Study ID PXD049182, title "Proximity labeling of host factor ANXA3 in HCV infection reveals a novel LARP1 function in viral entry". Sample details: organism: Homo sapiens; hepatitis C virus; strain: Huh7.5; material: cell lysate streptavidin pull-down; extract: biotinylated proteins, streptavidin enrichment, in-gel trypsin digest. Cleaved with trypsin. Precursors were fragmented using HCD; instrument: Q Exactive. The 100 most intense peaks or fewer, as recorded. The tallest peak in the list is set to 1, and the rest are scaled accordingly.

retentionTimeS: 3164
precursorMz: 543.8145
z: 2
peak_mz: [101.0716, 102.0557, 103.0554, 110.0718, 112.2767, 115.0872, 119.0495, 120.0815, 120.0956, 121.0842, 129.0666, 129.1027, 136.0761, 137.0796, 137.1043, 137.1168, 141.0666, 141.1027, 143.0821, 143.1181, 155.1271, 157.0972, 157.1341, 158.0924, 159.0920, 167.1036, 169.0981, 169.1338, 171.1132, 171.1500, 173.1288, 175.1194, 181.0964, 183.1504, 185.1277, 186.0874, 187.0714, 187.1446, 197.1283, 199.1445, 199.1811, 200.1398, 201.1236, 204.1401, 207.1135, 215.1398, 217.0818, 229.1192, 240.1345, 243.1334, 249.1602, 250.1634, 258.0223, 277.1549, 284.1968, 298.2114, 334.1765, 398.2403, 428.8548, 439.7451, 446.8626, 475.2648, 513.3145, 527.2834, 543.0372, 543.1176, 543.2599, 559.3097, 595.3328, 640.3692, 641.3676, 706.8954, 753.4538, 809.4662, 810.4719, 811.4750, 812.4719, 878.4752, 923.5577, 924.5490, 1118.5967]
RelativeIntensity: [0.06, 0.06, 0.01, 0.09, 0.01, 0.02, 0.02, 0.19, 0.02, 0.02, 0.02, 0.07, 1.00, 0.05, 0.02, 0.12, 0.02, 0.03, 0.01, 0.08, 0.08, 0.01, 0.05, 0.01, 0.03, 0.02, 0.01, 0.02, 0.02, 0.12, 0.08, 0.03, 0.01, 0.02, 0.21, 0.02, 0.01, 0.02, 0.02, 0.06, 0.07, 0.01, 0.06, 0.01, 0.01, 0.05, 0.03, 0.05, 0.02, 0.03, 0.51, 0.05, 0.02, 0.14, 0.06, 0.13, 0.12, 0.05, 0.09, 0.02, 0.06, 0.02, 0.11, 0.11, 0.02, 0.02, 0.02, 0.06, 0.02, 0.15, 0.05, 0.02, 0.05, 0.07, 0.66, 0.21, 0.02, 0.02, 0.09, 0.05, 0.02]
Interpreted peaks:
y1 +R[+10.0083]	185.1277
y2 +V	284.1968
y3 +N	398.2403
y4 +E	527.2834
y5 +L	640.3692
y6 +L	753.4538
y7 +G	810.4719
y8 +L	923.5577
b2 +YL	277.1549
b3 +G	334.1765
a2	249.1602
int LG-28	143.1181
int LG	171.1132
int LE-28	215.1398
int LE	243.1334
immonium E	102.0557
immonium Y	136.0761
immonium Y 13C	137.0796
a2 13C	250.1634
y5 13C	641.3676
y7 13C	811.4750
y7 13C2	812.4719
Likeliest peptide: YLGLLENVR[+10.0083]
Reliability: 0.99
Competing matches: none
PTMs: a heavy SILAC label on R9
Molecular formula: C43[13C]6H81N9[15N]4O14
Monoisotopic mass: 1085.6109 Da
Matched intensity: 61%
Backbone bonds with an ion: 8 of 8
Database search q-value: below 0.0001
Observed mass: 1085.614 Da
Order not fixed by the main ion series: none